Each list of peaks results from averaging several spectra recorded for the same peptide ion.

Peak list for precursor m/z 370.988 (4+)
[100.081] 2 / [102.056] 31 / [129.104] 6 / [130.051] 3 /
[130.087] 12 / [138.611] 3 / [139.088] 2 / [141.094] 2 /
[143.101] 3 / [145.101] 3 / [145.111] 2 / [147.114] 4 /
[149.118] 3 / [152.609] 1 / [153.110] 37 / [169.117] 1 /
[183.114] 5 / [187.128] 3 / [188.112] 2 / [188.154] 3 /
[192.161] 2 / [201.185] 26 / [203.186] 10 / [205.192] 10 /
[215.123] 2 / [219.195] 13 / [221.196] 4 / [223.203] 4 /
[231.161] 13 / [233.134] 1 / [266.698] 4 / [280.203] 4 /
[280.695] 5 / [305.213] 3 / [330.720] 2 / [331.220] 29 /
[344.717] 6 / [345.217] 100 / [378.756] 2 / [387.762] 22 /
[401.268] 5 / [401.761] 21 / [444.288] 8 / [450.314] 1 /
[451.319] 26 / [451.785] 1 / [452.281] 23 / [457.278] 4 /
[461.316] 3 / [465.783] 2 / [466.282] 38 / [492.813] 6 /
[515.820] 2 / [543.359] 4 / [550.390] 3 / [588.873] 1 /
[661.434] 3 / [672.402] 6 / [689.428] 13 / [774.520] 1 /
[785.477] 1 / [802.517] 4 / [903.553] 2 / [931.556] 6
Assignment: (+304.21)-RVEIEVK(+304.21), near certain
Chemical formula: C52[13C]14H117N17[15N]2O18 | Matched intensity: 54% | Bonds covered: 6 of 6 | Protein match: Outer membrane protein A (ompA, P0A910) | Residues: 329-335 | Protein's organism: Escherichia coli
Assignments:
[100.081] 2 [?] / [102.056] 31 [imm(E)] / [129.104] 6 [?] / [130.051] 3 [?] /
[130.087] 12 [?] / [138.611] 3 [?] / [139.088] 2 [?] / [141.094] 2 [?] /
[143.101] 3 [?] / [145.101] 3 [?] / [145.111] 2 [?] / [147.114] 4 [?] /
[149.118] 3 [?] / [152.609] 1 [?] / [153.110] 37 [?] / [169.117] 1 [?] /
[183.114] 5 [?] / [187.128] 3 [?] / [188.112] 2 [?] / [188.154] 3 [?] /
[192.161] 2 [?] / [201.185] 26 [?] / [203.186] 10 [?] / [205.192] 10 [?] /
[215.123] 2 [?] / [219.195] 13 [?] / [221.196] 4 [?] / [223.203] 4 [?] /
[231.161] 13 [b1++] / [233.134] 1 [?] / [266.698] 4 [?] / [280.203] 4 [?] /
[280.695] 5 [b2++] / [305.213] 3 [intact tag] / [330.720] 2 [?] / [331.220] 29 [?] /
[344.717] 6 [?] / [345.217] 100 [b3++] / [378.756] 2 [?] / [387.762] 22 [?] /
[401.268] 5 [?] / [401.761] 21 [b4++] / [444.288] 8 [?] / [450.314] 1 [?] /
[451.319] 26 [y1] / [451.785] 1 [?] / [452.281] 23 [y5-H2O++] / [457.278] 4 [b5-H2O++] /
[461.316] 3 [b1] / [465.783] 2 [?] / [466.282] 38 [b5++] / [492.813] 6 [?] /
[515.820] 2 [b6++] / [543.359] 4 [b2-NH3] / [550.390] 3 [y2] / [588.873] 1 [?] /
[661.434] 3 [a3] / [672.402] 6 [b3-NH3] / [689.428] 13 [b3] / [774.520] 1 [a4] /
[785.477] 1 [?] / [802.517] 4 [b4] / [903.553] 2 [y5-H2O] / [931.556] 6 [b5]

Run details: The sample was obtained from Escherichia coli. Method used for fragmentation: HCD.